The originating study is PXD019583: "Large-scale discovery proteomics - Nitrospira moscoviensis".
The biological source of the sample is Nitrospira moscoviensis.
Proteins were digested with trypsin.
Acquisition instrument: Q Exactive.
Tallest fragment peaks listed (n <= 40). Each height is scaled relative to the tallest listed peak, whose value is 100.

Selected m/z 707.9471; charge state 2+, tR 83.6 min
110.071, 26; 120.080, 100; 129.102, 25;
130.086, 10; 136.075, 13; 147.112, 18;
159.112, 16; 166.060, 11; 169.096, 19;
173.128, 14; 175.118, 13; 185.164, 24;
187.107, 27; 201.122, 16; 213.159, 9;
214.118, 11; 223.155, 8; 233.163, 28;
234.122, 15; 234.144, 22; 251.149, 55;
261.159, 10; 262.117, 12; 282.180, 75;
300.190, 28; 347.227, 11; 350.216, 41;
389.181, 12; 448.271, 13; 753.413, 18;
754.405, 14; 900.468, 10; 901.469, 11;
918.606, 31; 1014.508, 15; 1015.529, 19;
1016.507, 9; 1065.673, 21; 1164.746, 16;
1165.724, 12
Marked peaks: 175.118: y(1)+ +R, 918.606: y(8)+, 1065.673: y(9)+ +F, 1164.746: y(10)+ +V, 251.149: b(2)+ +LH, 350.216: b(3)+ +V, 223.155: a(2)+, 110.071: H immonium, 120.080: F immonium
Leading candidate: LHVFPILLPPLR
Probability: 0.90
PTMs: none
Elemental formula: C71H115N17O13
Calculated mass: 1413.8860 Da
Protein: Nif-specific regulatory protein NifA (nifA, A0A0K2GIZ6)
Residues the ladder does not order: L1-H2, P5-L11
Another precursor seems to contribute: VSLVNFGTFTISK, charge 2, m/z 706.89; its peaks: 147.112: y(1)+, 187.107: b(2)+, 234.144: y(2)+, 300.190: b(3)+, 347.227: y(3)+, 448.271: y(4)+, 753.413: y(7)+